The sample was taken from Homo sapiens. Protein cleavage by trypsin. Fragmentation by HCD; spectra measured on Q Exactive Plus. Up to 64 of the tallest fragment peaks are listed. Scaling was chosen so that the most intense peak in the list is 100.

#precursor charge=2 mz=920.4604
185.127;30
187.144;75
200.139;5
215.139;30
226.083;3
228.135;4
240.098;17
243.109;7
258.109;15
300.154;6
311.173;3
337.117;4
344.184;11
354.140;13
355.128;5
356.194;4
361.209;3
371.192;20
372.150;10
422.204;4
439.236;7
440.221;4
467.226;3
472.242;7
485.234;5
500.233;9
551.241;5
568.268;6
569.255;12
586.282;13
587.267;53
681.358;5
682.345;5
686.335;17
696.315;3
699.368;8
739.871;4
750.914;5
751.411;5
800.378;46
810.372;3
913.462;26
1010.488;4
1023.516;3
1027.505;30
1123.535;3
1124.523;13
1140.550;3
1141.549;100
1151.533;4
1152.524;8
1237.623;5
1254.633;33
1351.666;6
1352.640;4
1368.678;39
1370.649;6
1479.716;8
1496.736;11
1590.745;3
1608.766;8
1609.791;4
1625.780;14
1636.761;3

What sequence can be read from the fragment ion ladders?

Neutral mass 1838.906 Da (precursor m/z 920.4604, 2+).

y ions: C-terminus first, starting mass water plus a proton (19.018):
y1 185.127: +166.109 = R(+10.01)
y2 300.154: +115.027 = D
y3 371.192: +71.038 = A
y4 500.233: +129.041 = E
y5 587.267: +87.034 = S
y6 686.335: +99.068 = V
y7 800.378: +114.043 = N
y8 913.462: +113.084 = L/I
y9 1027.505: +114.043 = N
y10 1141.549: +114.044 = N
y11 1254.633: +113.084 = L/I
y12 1368.678: +114.045 = N
y13 1496.736: +128.058 = Q
y14 1625.780: +129.044 = E
Step from the final y ion to the whole peptide (MH+): 214.13 = a gap that fits L/I + T (order open)

b series read N-terminus first; origin at a proton (1.007):
b2 215.139: +214.132 = a gap that fits L/I + T (order open)
b3 344.184: +129.045 = E
b4 472.242: +128.058 = Q
b5 586.282: +114.040 = N
b6 699.368: +113.086 = L/I

These singly charged ions give only part of the sequence: {214.132}EQNLNNLNVSEADR[Label:13C(6)15N(4)]. Mass does not tell L from I, so L stands for either.

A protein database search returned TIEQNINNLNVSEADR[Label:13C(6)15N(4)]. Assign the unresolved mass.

- TI: calculated 214.132, observed 214.132
Calculated mass 1838.900 Da; observed 1838.906 Da.

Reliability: near certain
Marked peaks: {"185.127": "y1", "300.154": "y2", "371.192": "y3", "500.233": "y4", "587.267": "y5", "686.335": "y6", "800.378": "y7", "913.462": "y8", "1027.505": "y9", "1141.549": "y10", "1254.633": "y11", "1368.678": "y12", "1496.736": "y13", "1625.780": "y14", "215.139": "b2", "344.184": "b3", "472.242": "b4", "586.282": "b5", "699.368": "b6", "1010.488": "y9-NH3", "1123.535": "y10-H2O", "1124.523": "y10-NH3", "1479.716": "y13-NH3", "739.871": "y13-H2O^2", "568.268": "b5-H2O", "569.255": "b5-NH3", "681.358": "b6-H2O", "682.345": "b6-NH3", "1023.516": "b9-NH3", "187.144": "a2", "200.139": "NI-CO internal", "228.135": "NI internal", "240.098": "EQ-H2O internal", "243.109": "QN internal", "258.109": "EQ internal", "354.140": "EQN-H2O internal", "356.194": "QNI internal", "372.150": "EQN internal", "485.234": "IEQN internal"}